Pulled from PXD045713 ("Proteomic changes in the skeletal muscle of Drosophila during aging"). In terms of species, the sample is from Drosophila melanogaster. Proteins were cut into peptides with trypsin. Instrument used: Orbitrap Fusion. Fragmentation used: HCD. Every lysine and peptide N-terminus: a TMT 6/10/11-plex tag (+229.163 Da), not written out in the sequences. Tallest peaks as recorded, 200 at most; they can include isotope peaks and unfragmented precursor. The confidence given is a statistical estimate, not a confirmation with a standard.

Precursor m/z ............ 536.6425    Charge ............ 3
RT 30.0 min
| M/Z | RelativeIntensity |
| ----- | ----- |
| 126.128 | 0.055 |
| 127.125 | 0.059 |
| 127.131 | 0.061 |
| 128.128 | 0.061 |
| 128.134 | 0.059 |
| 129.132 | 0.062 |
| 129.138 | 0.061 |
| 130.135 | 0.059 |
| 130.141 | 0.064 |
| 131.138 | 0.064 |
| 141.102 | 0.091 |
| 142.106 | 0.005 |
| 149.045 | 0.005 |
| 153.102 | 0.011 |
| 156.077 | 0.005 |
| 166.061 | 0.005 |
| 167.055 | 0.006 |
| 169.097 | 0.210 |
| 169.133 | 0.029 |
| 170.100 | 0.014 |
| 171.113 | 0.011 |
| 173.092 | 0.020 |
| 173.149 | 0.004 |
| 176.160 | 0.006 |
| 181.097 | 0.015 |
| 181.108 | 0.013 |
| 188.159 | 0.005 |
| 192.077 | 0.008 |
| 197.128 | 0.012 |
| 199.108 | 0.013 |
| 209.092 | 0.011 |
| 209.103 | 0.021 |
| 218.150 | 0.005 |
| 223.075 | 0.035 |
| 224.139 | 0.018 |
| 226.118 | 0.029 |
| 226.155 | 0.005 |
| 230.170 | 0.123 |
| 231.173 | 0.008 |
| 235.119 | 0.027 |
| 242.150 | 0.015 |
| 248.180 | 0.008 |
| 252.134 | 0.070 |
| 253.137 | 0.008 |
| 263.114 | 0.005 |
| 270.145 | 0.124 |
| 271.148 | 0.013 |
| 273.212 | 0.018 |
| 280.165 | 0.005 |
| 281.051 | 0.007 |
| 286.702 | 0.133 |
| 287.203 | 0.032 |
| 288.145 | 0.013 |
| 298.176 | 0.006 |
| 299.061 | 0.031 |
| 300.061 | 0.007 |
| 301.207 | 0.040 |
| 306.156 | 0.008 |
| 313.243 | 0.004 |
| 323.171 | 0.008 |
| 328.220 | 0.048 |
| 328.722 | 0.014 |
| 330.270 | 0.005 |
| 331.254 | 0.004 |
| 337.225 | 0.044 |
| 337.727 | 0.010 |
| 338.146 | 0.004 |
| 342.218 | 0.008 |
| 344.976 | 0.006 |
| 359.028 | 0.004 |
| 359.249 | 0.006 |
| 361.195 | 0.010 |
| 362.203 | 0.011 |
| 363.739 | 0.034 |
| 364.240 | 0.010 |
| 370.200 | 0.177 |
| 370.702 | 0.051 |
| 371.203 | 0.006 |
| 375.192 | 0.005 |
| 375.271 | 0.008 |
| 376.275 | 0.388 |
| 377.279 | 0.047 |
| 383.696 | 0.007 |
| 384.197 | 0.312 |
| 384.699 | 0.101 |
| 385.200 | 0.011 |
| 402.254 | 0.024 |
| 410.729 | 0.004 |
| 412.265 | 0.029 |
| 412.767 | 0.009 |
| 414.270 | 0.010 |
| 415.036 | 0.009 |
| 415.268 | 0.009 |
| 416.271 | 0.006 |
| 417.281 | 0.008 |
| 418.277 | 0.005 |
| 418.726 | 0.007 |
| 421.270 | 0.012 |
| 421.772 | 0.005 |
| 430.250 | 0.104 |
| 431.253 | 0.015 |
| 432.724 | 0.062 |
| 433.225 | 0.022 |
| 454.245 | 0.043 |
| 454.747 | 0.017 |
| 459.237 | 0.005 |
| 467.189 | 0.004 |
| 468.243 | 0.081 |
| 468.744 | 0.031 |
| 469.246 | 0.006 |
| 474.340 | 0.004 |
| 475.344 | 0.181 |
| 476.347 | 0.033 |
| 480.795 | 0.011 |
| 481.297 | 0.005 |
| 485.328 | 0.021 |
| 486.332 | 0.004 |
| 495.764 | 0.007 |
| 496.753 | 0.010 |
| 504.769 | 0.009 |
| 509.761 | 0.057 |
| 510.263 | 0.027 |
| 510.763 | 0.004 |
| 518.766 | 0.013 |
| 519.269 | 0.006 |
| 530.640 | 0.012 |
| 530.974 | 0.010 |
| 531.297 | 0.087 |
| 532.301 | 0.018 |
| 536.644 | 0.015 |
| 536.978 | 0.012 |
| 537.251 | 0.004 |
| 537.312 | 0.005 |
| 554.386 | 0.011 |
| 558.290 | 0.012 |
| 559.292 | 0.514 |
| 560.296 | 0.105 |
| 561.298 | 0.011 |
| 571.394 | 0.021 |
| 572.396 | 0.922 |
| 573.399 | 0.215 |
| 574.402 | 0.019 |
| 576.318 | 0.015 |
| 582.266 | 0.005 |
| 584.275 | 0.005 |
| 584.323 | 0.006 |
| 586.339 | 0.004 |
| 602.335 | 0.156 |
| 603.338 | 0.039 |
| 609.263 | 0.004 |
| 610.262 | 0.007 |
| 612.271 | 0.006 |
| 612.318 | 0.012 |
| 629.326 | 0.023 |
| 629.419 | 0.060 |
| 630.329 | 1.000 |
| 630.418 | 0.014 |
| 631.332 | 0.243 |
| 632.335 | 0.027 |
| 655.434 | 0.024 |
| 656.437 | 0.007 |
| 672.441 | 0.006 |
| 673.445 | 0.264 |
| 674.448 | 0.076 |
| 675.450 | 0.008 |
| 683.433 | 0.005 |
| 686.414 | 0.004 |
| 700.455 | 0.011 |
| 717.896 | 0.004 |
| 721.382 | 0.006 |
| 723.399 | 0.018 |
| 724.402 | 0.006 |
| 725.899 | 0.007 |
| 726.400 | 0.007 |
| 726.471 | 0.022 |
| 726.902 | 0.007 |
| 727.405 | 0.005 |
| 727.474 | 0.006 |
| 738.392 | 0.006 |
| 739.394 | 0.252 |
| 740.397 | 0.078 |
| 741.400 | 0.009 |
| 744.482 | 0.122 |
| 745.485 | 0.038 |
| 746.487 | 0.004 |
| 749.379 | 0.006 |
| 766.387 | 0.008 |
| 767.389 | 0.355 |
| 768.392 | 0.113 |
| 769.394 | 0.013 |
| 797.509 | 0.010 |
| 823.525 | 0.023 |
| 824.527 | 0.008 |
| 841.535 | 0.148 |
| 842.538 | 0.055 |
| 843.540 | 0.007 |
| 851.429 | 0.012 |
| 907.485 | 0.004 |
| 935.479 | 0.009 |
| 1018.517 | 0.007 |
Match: AEEAHPATPVK [99%]
PTMs: only the fixed ones | Chemical formula: C66[13C]8H120N16[15N]2O21 | Explained intensity: 89% | Bonds covered: 10 of 10 | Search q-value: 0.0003 | Order taken from the database: none
Peak annotations: 630.329 [b4], 572.396 [y3], 559.292 [b3], 376.275 [y1], 767.389 [b5], 384.197 [b5 2+], 673.445 [y4], 739.394 [a5], 631.332 [b4 isotope], 573.399 [y3 isotope], 169.097 [int(PA)], 475.344 [y2], 602.335 [a4], 841.535 [y6], 286.702 [y3 2+], 270.145 [int(PAT)], 230.170 [tag ion], 744.482 [y5], 768.392 [b5 isotope], 560.296 [b3 isotope], 430.250 [b2], 384.699 [b5 2+ isotope], 141.102 [int(PA-CO)], 531.297 [a3], 468.243 [b7 2+], 740.397 [a5 isotope], 674.448 [y4 isotope], 252.134 [int(PAT-H2O)], 131.138 [reporter], 130.141 [reporter], 129.132 [reporter], 432.724 [b6 2+], 128.128 [reporter], 127.131 [reporter], 129.138 [reporter], 128.134 [reporter], 127.125 [reporter], 130.135 [reporter], 509.761 [b8-H2O 2+], 126.128 [reporter], 842.538 [y6 isotope], 328.220 [y4-H2O 2+], 377.279 [y1 isotope], 337.225 [y4 2+], 301.207 [b1], 603.338 [a4 isotope], 745.485 [y5 isotope], 363.739 [y5-H2O 2+], 476.347 [y2 isotope], 287.203 [y3 2+ isotope], 468.744 [b7 2+ isotope], 169.133 [int(PV-CO)], 412.265 [y6-H2O 2+], 632.335 [b4 2nd isotope], 510.263 [b8-H2O 2+ isotope], 235.119 [int(HP)], 655.434 [y4-H2O], 402.254 [a2], 823.525 [y6-H2O], 433.225 [b6 2+ isotope], 726.471 [y5-H2O], 209.103 [int(AH)], 173.092 [int(AT)], 574.402 [y3 2nd isotope], 273.212 [a1], 532.301 [a3 isotope], 536.644 [parent 3+], 431.253 [b2 isotope], 181.097 [int(TP-H2O)], 170.100 [int(PA) isotope], 328.722 [y4-H2O 2+ isotope], 181.108 [int(AH-CO)], 199.108 [int(TP)], 769.394 [b5 2nd isotope], 271.148 [int(PAT) isotope], 518.766 [b8 2+], 558.290 [b9-H2O 2+], 612.318 [b4-H2O], 536.978 [parent 3+ isotope], 197.128 [int(PV)], 421.270 [y6 2+], 530.640 [parent-H2O 3+], 554.386 [y3-H2O], 480.795 [y7-H2O 2+], 385.200 [b5 2+ 2nd isotope], 171.113 [int(TP-CO)], 561.298 [b3 2nd isotope], 530.974 [parent-H2O 3+ isotope], 364.240 [y5-H2O 2+ isotope], 337.727 [y4 2+ isotope], 412.767 [y6-H2O 2+ isotope], 935.479 [b7], 741.400 [a5 2nd isotope], 253.137 [int(PAT-H2O) isotope], 675.450 [y4 2nd isotope], 306.156 [int(AHP)], 824.527 [y6-H2O isotope], 231.173 [tag ion isotope], 843.540 [y6 2nd isotope], 1018.517 [b8-H2O], 656.437 [y4-H2O isotope], 727.474 [y5-H2O isotope], 298.176 [int(TPV)], 749.379 [b5-H2O], 519.269 [b8 2+ isotope], 469.246 [b7 2+ 2nd isotope], 359.249 [y1-NH3], 375.192 [b5-H2O 2+], 421.772 [y6 2+ isotope], 459.237 [b7-H2O 2+], 537.312 [parent 3+ 2nd isotope], 142.106 [int(PA-CO) isotope], 280.165 [int(TPV-H2O)], 481.297 [y7-H2O 2+ isotope], 510.763 [b8-H2O 2+ 2nd isotope], 338.146 [int(EAH)], 746.487 [y5 2nd isotope], 467.189 [int(EEAH)], 907.485 [a7]